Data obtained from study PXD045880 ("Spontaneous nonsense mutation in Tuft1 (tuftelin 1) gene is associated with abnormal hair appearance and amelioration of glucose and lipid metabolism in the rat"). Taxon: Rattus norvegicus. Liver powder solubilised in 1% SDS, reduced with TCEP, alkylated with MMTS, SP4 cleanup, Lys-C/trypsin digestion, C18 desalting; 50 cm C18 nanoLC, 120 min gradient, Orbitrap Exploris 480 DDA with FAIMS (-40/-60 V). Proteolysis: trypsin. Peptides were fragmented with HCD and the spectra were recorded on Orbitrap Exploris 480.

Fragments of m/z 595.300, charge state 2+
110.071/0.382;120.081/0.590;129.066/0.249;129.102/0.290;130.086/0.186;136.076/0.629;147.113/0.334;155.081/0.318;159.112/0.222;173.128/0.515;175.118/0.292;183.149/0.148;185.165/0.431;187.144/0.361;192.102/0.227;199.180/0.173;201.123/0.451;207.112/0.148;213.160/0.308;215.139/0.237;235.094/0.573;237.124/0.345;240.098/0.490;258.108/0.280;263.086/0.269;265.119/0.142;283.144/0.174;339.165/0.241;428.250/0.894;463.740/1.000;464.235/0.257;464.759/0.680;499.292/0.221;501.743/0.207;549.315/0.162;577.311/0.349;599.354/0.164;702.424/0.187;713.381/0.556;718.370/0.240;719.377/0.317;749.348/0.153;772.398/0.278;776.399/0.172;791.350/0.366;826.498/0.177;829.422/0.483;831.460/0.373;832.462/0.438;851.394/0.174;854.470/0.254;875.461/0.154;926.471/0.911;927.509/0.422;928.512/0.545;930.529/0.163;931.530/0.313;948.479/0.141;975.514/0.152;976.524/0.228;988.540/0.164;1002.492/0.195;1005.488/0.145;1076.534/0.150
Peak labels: y1+ +K = 147.11 | y4+ +PPS = 428.25 | y5+ +A = 499.29 | y7+ +DV = 713.38 | y9+ +TI = 927.51 | b2+ +C[+45.9877]L = 263.09 | y1-H2O+ = 129.10 | y1-NH3+ = 130.09 | a2+ = 235.09
Candidate peptides: {"C[+45.9877]LTIDVAPPSK": "confident"}
Modified residues: methylthio (MMTS) blocking on C1 | Molecular formula: C51H88N12O16S2 | Share of listed intensity explained: 18% | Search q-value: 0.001 | Source protein: Spliceosome associated factor 3, U4/U6 recycling protein (Sart3, D3ZAS8) | Location: 686-696